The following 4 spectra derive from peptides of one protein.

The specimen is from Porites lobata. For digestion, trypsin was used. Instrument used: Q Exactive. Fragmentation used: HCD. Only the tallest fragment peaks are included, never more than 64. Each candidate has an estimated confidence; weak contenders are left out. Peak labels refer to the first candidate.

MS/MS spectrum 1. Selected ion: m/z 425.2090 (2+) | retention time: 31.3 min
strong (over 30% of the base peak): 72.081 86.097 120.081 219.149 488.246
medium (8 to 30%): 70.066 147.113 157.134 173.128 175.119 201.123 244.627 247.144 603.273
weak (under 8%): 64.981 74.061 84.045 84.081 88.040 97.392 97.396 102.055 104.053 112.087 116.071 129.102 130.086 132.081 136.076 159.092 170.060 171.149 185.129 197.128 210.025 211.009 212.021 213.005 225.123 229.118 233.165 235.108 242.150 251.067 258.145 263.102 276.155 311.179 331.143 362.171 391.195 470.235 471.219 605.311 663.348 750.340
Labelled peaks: 72.081 (imm. V), 488.246 (y4), 120.081 (imm. F), 219.149 (a2), 603.273 (y5), 175.119 (y1), 247.144 (b2), 70.066 (imm. P), 244.627 (y4 2+), 263.102 (int. FD), 362.171 (b3), 750.340 (y6), 391.195 (y3), 88.040 (imm. D), 471.219 (y4-NH3), 235.108 (int. FD-CO), 470.235 (y4-H2O), 74.061 (imm. T), 112.087 (imm. R-NH3)
Leading candidate: VFDPTDR
Conf.: very likely

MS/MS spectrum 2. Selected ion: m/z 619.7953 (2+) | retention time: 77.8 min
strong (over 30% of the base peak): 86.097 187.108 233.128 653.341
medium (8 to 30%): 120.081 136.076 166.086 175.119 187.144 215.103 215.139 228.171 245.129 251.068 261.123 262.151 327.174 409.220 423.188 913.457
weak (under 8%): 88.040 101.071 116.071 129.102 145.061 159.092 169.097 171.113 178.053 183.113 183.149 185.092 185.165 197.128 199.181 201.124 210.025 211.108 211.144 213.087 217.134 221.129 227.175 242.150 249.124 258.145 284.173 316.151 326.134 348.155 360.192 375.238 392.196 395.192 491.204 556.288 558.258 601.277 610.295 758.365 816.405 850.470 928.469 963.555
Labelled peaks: 653.341 (y5), 120.081 (imm. F), 423.188 (b4), 136.076 (imm. Y), 262.151 (y2), 913.457 (y7), 327.174 (y5 2+), 175.119 (y1), 409.220 (y3), 183.113 (a2), 392.196 (y3-NH3), 326.134 (b3), 211.108 (b2), 556.288 (y4), 101.071 (imm. Q), 816.405 (y6), 395.192 (a4), 88.040 (imm. D)
Leading candidate: (-17.03)-QVDPYPFFSR
Conf.: near certain

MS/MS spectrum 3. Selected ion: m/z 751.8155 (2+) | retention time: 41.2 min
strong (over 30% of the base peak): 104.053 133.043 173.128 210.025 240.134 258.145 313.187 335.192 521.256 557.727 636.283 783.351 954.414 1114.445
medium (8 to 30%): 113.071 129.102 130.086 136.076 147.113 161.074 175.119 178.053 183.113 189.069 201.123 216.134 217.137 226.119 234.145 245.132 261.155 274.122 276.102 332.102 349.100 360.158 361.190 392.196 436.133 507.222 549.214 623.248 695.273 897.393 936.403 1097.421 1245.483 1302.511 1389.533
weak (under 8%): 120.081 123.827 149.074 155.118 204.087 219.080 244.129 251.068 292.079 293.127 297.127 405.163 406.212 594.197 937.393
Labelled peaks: 1114.445 (y10), 954.414 (y9), 240.134 (b3-H2O), 521.256 (y5), 258.145 (b3), 133.043 (imm. C(cam)), 335.192 (y3), 173.128 (a2), 636.283 (y6), 783.351 (y7), 104.053 (imm. M), 557.727 (y10 2+), 897.393 (y8), 201.123 (b2), 129.102 (y1-H2O), 147.113 (y1), 234.145 (y2), 1302.511 (y12), 623.248 (y11 2+), 349.100 (int. GMC(+57.02)), 549.214 (b5), 183.113 (b2-H2O), 130.086 (y1-NH3), 1097.421 (y10-NH3), 695.273 (y13 2+), 161.074 (int. GM-CO), 276.102 (int. SGM), 332.102 (int. C(+57.02)GN), 936.403 (y9-H2O), 1245.483 (y11), 189.069 (int. GM), 1389.533 (y13), 216.134 (y2-H2O), 436.133 (int. SGMC(+57.02)), 292.079 (int. MC(+57.02)), 120.081 (imm. F), 937.393 (y9-NH3)
Leading candidate: LSGMC(+57.02)GNFDGETSK
Conf.: near certain

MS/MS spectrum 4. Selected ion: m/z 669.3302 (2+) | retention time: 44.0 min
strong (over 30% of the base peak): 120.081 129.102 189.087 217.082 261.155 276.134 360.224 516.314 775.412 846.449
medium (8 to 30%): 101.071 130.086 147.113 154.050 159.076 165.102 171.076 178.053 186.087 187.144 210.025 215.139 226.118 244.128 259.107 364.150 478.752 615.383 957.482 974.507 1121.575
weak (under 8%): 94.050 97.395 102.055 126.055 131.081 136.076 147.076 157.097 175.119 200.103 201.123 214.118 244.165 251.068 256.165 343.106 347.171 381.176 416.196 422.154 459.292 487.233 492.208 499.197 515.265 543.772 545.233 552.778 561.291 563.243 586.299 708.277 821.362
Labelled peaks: 120.081 (imm. F), 217.082 (b2), 846.449 (y8), 276.134 (int. FQ), 516.314 (y5), 189.087 (a2), 360.224 (y3), 261.155 (y2), 775.412 (y7), 129.102 (y1-H2O), 147.113 (y1), 974.507 (y9), 615.383 (y6), 1121.575 (y10), 101.071 (imm. Q), 364.150 (b3), 957.482 (y9-NH3), 130.086 (y1-NH3), 244.128 (y2-NH3), 416.196 (int. C(+57.02)VGV), 157.097 (int. VG), 347.171 (int. FQA), 561.291 (y10 2+), 459.292 (y4), 563.243 (b5), 492.208 (b4), 552.778 (y10-NH3 2+), 214.118 (int. VN), 102.055 (imm. E), 256.165 (int. VGV), 545.233 (b5-H2O), 200.103 (int. QA)
Leading candidate: SEFQAC(+57.02)VGVVNK
Conf.: near certain

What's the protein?
Uncharacterized protein (PLOB_00033580, A0ABN8NZN7).